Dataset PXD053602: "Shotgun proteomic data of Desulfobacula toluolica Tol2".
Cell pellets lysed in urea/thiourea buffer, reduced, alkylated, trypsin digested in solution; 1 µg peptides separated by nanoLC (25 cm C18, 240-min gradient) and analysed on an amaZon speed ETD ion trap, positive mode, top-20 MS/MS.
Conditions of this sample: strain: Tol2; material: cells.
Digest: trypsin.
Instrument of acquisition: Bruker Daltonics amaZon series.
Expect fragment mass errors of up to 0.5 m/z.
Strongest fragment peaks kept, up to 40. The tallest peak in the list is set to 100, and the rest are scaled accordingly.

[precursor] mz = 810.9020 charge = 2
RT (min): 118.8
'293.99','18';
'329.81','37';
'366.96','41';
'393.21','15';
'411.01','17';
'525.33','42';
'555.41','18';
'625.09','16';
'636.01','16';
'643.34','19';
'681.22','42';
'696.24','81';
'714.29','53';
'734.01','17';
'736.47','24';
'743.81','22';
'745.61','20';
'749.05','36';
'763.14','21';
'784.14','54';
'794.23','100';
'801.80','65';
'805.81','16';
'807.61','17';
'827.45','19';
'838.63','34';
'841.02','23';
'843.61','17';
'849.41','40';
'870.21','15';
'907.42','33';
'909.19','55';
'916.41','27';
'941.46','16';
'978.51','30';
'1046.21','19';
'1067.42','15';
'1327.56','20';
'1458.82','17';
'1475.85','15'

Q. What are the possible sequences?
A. TIDEALAINDGDVFK, 0.99

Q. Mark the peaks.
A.
mz,ion
293.99,y2
393.21,y3
794.23,y7
907.42,y8
978.51,y9
643.34,b6
714.29,b7
827.45,b8
941.46,b9
1327.56,b13
625.09,b6-18
696.24,b7-18
801.80,p-18^2

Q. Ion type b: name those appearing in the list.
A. b6, b7, b8, b9 and b13.

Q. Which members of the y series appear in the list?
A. y2, y3, y7, y8 and y9.

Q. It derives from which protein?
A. NifU: predicted iron-sulfur cluster assembly protein (nifU, K0NMA2), residues 94 to 108.

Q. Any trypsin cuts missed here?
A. None present.